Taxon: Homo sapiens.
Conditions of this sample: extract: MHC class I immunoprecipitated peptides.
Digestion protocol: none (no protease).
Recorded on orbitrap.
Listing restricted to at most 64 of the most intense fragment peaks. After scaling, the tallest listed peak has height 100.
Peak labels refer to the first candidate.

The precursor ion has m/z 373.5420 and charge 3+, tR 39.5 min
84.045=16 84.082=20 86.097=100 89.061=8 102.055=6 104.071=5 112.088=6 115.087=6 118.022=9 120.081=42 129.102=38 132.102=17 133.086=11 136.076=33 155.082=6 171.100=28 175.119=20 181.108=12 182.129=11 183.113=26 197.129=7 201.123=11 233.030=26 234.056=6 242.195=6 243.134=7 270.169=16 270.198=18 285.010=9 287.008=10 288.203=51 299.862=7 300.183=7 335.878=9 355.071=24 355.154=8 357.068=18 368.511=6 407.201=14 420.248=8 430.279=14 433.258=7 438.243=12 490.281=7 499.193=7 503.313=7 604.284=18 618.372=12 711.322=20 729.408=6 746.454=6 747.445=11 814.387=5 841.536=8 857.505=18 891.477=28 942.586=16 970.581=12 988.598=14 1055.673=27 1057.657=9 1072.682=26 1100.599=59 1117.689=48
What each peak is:
- 175.119: y1 +R
- 288.203: y2 +L
- 891.477: y7
- 438.243: b4-NH3
- 814.387: b7-NH3
- 407.201: b7-H2O(2+)
- 84.045: immonium Q-NH3
- 86.097: immonium L/I
- 112.088: immonium R-NH3
- 120.081: immonium F
Peptide: QVARFNDLR, 0.90
Modified residues: none
Theoretical neutral mass: 1117.5992 Da
Error: +4.4 ppm
Matched intensity: 27%
Bonds covered: 3 of 8
Neutral mass: 1117.604 Da
Residues whose order the peaks leave open: Q1-V2, A3-D7